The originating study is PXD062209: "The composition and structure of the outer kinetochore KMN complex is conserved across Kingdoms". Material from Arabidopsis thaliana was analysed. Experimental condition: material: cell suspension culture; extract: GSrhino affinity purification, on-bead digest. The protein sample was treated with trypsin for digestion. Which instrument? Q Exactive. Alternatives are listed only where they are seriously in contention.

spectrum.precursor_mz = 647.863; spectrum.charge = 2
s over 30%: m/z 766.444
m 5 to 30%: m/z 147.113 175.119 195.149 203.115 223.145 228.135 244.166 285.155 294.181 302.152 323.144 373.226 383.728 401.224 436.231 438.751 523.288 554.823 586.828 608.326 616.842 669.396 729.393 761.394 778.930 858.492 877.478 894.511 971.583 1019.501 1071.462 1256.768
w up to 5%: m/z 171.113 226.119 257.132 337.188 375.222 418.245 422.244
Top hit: LGMVQPPQVTPK (near certain, 99%)
Mods: none
Calculated monoisotopic mass: 1293.7115 Da
Matched intensity: 54%
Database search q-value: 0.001
Neutral mass: 1293.711 Da
Explained peaks: 766.444: y7, 302.152: b3, 877.478: y8-NH3, 894.511: y8, 373.226: a4, 523.288: internal PPQVT, 244.166: y2, 228.135: internal VQ, 608.326: b6-H2O, 438.751: y8-H2O 2+, 147.113: y1, 383.728: y7 2+, 401.224: b4, 669.396: y6, 226.119: internal QP, 171.113: b2